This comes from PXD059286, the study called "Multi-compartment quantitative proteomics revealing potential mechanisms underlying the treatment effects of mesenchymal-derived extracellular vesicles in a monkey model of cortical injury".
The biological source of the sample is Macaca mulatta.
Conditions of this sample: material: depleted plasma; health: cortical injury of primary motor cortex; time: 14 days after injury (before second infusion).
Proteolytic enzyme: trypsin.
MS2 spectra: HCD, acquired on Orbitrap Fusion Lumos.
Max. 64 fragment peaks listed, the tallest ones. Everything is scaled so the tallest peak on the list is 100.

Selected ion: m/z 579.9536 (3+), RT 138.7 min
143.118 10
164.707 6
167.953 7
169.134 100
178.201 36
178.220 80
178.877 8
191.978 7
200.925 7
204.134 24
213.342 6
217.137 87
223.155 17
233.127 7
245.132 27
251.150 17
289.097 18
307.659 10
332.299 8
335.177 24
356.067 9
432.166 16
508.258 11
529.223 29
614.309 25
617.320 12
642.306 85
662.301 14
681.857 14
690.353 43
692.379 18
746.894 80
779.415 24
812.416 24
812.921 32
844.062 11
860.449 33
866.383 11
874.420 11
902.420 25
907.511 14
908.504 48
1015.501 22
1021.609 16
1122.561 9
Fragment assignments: b3 = 432.166 | b8++ = 508.258 | b4 = 529.223 | a5 = 614.309 | b5 = 642.306 | b7 = 902.420 | b8 = 1015.501
Possible sequences:
1. C[+57.0215]RDPLPYIC[+57.0215]QFGIV | very likely
Modifications: carbamidomethylation on C1 and carbamidomethylation on C9; Chemical formula: C78H120N20O21S2; Precursor mass error: +0.7 ppm; Intensity explained: 19%; Backbone bonds with an ion: 5 of 13; Order taken from the database: C1-D3, P6-Y7, C9-V14